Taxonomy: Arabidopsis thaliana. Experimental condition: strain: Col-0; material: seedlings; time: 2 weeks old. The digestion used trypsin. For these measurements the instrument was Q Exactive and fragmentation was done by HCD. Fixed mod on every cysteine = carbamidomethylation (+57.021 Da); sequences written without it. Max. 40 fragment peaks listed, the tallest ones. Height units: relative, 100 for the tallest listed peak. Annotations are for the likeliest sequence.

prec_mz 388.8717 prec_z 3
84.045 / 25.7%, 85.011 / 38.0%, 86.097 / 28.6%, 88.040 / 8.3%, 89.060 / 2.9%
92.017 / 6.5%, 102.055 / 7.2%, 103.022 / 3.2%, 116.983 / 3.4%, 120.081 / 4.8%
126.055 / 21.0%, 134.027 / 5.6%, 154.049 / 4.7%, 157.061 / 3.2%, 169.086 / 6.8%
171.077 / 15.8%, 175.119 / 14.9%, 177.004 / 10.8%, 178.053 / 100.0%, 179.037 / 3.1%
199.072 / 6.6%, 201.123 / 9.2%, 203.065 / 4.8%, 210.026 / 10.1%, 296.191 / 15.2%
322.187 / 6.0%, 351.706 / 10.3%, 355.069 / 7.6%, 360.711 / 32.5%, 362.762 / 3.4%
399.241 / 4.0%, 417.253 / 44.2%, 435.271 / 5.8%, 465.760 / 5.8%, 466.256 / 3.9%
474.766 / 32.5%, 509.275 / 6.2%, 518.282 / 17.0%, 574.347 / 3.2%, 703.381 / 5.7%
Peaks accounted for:
84.045 imm(E-H2O)
86.097 imm(L/I)
88.040 imm(D)
102.055 a1+
120.081 imm(F)
175.119 y1+
199.072 b2-H2O+
203.065 int SD
296.191 y4++
322.187 y2+
351.706 y5-H2O++
360.711 y5++
417.253 y6++
435.271 y3+
465.760 y7-H2O++
466.256 y7-NH3++
474.766 y7++
509.275 y8-H2O++
518.282 y8++
574.347 y4-NH3+
703.381 y5-NH3+
Plausible peptides: {"ESDLERLFR": 0.99}
PTMs: none
Molecular formula: C50H81N15O17
Theoretical neutral mass: 1163.5935 Da
Backbone bonds with an ion: 8 of 8
Neutral mass: 1163.593 Da
Residues whose order the peaks leave open: none